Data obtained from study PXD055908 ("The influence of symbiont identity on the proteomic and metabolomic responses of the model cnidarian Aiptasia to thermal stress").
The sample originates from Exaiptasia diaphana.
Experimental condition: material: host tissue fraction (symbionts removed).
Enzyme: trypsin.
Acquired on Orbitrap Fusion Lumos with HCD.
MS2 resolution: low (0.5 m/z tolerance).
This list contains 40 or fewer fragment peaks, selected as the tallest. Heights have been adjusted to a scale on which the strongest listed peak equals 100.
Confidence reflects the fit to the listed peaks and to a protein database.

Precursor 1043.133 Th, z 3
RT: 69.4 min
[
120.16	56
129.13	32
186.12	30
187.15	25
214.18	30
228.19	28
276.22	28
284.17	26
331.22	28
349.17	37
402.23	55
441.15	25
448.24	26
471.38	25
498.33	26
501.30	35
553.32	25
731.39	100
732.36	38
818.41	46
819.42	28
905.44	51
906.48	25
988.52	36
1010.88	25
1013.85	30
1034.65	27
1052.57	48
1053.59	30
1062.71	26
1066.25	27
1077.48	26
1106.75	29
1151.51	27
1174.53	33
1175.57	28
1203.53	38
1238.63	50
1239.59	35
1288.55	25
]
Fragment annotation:
* 349.17 = y3 +DSK
* 448.24 = y4 +V
* 818.41 = y8
* 905.44 = y9 +S
* 1052.57 = y10 +M(ox)
* 1151.51 = y11 +V
* 1238.63 = y12 +S
* 331.22 = b3 +TDN
* 402.23 = b4 +A
* 501.30 = b5 +V
* 1203.53 = b11
* 129.13 = y1-H2O
* 731.39 = y7 or b7
* 120.16 = immonium F
* 819.42 = y8 13C
* 906.48 = y9 13C
* 1053.59 = y10 13C
* 1239.59 = y12 13C
Suggested sequence: TDNAVDDDDELFQVVNVSVM(ox)SSPDAVDSK
Confidence: 90%
Could also be: none close
PTMs: oxidation on M20
Chemical formula: C129H203N33O55S
Intensity explained: 55%
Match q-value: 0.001
Protein's organism: Exaiptasia diaphana
Residues the ladder does not order: T1-N3, D6-L11, F12-V17, S22-A25, D27-K29